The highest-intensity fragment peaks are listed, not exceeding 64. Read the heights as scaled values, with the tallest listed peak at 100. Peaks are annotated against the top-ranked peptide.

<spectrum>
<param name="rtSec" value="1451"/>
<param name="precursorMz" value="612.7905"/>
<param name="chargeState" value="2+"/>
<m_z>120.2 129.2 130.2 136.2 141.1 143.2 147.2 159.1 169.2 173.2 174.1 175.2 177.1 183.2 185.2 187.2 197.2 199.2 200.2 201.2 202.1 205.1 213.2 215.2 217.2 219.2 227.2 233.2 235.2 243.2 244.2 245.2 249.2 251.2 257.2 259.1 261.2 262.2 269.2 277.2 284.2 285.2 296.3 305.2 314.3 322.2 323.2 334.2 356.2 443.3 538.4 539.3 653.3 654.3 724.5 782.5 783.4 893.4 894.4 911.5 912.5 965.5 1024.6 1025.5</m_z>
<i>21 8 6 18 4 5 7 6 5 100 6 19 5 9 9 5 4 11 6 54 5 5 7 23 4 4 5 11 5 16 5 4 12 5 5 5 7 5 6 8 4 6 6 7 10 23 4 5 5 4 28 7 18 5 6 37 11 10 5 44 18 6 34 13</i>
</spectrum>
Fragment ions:
- 175.2: y(1)
- 322.2: y(2)
- 538.4: y(4)
- 653.3: y(5)
- 782.5: y(6)
- 911.5: y(7)
- 1024.6: y(8)
- 201.2: b(2)
- 314.3: b(3)
- 443.3: b(4)
- 305.2: y(2)-NH3
- 893.4: y(7)-H2O
- 183.2: b(2)-H2O
- 296.3: b(3)-H2O
- 173.2: a(2)
- 120.2: F immonium
- 539.3: y(4) isotope
- 654.3: y(5) isotope
- 783.4: y(6) isotope
- 912.5: y(7) isotope
- 1025.5: y(8) isotope
Interpretation: SLLEEDSEFR - 99%
Mods: none
Chemical formula: C52H81N13O21
Matched intensity: 62%
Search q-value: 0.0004
Measured neutral mass: 1223.566 Da

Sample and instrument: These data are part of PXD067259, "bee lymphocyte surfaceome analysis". The sample is from Apis mellifera. Sample conditions: material: hemocytes; extract: cell-surface tryptic shaving peptides. Proteolytic enzyme: trypsin. The fragmentation method was HCD, and the measurements were made on Orbitrap Exploris 240. Fragment masses are of low resolution, good to about 0.5 m/z.